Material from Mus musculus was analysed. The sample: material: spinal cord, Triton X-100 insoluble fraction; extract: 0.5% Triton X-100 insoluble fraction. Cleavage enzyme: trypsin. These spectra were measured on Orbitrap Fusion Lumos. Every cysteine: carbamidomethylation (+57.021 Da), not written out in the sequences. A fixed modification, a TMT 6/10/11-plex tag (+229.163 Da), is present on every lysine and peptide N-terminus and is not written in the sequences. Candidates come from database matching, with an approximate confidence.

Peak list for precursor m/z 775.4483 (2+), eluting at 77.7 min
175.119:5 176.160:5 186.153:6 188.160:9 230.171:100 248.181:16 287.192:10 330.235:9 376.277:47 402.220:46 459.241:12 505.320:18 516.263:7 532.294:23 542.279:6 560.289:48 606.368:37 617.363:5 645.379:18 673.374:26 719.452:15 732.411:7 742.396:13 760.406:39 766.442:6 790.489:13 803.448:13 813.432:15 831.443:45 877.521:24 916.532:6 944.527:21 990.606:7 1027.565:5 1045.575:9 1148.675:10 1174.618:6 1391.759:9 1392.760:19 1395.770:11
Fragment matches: 230.171 (cleaved tag); 287.192 (b1); 376.277 (y1); 402.220 (b2); 459.241 (b3); 505.320 (y2); 532.294 (a4); 542.279 (b4-H2O); 560.289 (b4); 606.368 (y3); 645.379 (a5); 673.374 (b5); 719.452 (y4); 732.411 (a6); 742.396 (b6-H2O); 760.406 (b6); 766.442 (p-H2O^2); 790.489 (y5); 803.448 (a7); 813.432 (b7-H2O); 831.443 (b7); 877.521 (y6); 916.532 (a8); 944.527 (b8); 990.606 (y7); 1027.565 (b9-H2O); 1045.575 (b9); 1148.675 (y9); 1174.618 (b10)
Candidate sequences:
#1 GDGTISAITEK: 0.99
Modifications: only the fixed ones | Chemical formula: C61[13C]8H118N14[15N]2O23 | Share of listed intensity explained: 86% | Bonds covered: 10 of 10 | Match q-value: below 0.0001 | Protein: Sodium- and chloride-dependent GABA transporter 3 (Slc6a11, P31650) | Location: 613-623 | Taxon: Mus musculus | Order not shown by the fragments: none